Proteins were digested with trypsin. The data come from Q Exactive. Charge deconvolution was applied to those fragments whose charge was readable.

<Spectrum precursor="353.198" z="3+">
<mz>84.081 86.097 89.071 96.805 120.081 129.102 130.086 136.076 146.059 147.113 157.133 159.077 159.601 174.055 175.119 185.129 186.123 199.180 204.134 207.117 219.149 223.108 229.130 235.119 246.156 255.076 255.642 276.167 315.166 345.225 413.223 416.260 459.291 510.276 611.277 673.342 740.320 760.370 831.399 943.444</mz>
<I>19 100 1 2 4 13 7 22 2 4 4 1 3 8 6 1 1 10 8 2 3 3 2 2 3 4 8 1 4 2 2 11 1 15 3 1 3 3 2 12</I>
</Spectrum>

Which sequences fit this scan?
LLASYPHTR
P(correct): 99%
Other candidates: none in contention

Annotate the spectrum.
  86.097 immonium L/I
  136.076 immonium Y
  157.133 internal LA-CO
  159.077 internal AS
  175.119 y1
  185.129 internal LA
  199.180 a2
  207.117 y3^2
  235.119 internal PH
  255.642 y4^2
  276.167 y2
  413.223 y3
  510.276 y4
  673.342 y5
  760.370 y6
  831.399 y7

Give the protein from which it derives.
Beta-1,3-N-acetylglucosaminyltransferase lunatic fringe (LFNG, Q8NES3), residues 213 to 221.